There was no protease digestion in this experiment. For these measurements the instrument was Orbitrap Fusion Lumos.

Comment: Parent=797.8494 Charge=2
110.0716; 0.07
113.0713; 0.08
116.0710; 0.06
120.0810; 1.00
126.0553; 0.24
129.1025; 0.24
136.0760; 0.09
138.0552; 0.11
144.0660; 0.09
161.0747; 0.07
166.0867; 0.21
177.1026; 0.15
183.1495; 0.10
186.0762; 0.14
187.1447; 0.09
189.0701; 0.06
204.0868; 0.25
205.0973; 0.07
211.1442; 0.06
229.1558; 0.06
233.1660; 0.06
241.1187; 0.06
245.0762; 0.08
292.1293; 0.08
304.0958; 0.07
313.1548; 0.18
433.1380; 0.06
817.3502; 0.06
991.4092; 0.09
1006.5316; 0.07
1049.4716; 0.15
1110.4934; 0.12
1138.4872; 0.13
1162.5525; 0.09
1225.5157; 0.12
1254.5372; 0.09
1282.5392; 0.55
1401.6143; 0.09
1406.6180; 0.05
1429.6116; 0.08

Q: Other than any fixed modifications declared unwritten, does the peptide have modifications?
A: None.

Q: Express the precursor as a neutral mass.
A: Using (m/z − 1.00728) × 2, the mass is 1593.684 Da.

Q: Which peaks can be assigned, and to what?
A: Imm-F 120.0810; a(2) 161.0747; y(1) 166.0867; int. GF-CO 177.1026; b(2) 189.0701; int. GF 205.0973; int. DE 245.0762; int. FSG 292.1293; b(3) 304.0958; y(2) 313.1548; b(4) 433.1380; b(7) 817.3502; b(9) 991.4092; y(9) 1049.4716; a(10) 1110.4934; b(10) 1138.4872; y(10) 1162.5525; b(11) 1225.5157; a(12) 1254.5372; b(12) 1282.5392; a(13) 1401.6143; y(12) 1406.6180; b(13) 1429.6116

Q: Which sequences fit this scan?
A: GMDEIDRSSFSGFF (confidence 0.99)

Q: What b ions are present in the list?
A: b2, b3, b4, b7, b9, b10, b11, b12 and b13.